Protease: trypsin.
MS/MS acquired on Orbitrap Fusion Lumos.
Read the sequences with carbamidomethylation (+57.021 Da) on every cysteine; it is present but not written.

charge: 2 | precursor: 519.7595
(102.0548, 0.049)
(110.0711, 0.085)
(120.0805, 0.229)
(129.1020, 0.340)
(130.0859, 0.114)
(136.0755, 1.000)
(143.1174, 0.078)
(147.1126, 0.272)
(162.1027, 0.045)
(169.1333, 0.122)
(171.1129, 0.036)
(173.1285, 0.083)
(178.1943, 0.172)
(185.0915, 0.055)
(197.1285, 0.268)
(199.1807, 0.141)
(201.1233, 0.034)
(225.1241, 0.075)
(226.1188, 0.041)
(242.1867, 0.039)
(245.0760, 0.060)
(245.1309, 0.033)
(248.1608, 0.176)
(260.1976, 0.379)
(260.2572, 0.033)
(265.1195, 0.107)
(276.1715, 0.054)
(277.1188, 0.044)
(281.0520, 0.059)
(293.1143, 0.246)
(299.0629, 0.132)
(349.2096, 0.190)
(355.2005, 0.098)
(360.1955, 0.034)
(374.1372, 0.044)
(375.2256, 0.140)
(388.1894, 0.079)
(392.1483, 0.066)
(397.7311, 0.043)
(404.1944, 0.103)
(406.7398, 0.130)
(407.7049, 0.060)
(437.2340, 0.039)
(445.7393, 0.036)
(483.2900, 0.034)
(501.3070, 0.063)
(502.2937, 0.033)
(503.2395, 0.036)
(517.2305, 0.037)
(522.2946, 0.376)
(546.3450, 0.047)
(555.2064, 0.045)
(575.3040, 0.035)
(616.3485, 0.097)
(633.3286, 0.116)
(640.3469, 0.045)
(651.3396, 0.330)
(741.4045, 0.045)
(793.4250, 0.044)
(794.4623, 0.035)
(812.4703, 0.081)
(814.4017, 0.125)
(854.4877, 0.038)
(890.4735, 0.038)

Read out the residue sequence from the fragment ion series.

The precursor sits at m/z 519.7595 with charge 2+, so the neutral mass is 1037.504 Da.

y ions, from the C-terminus, starting at water plus a proton (19.018):
y1 147.1126: +128.0948 = K
y2 260.1976: +113.0850 = L/I
y3 375.2256: +115.0280 = D
y4 522.2946: +147.0690 = F
y5 651.3396: +129.0450 = E
y6 814.4017: +163.0621 = Y
Intact peptide (MH+) less the final y ion: 224.11 = possibly H + S (order not shown)

b-ion ladder, read starting at the N-terminus, from a single proton (1.007):
b ion 225.1241: +224.1168 = an unassigned stretch
b ion 388.1894: +163.0653 = Y
b ion 517.2305: +129.0411 = E

These singly charged ions give only part of the sequence: <224.1168>YEFDLK. I and L are not distinguished.

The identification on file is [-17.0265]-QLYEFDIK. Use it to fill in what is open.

Gap 224.1168 -> [-17.0265]-QL (224.116)
Its calculated mass is 1037.507 Da, and the precursor gives 1037.504.

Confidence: confident
Explained peaks:
102.0548	E immonium
120.0805	F immonium
129.1020	y1-H2O
130.0859	y1-NH3
136.0755	Y immonium
147.1126	y1
197.1285	a2
225.1241	b2
242.1867	y2-H2O
260.1976	y2
265.1195	int. YE-CO
277.1188	int. EF
293.1143	int. YE
360.1955	a3
374.1372	int. EFD-H2O
375.2256	y3
388.1894	b3
392.1483	int. EFD
407.7049	y6²⁺
517.2305	b4
522.2946	y4
633.3286	y5-H2O
651.3396	y5
814.4017	y6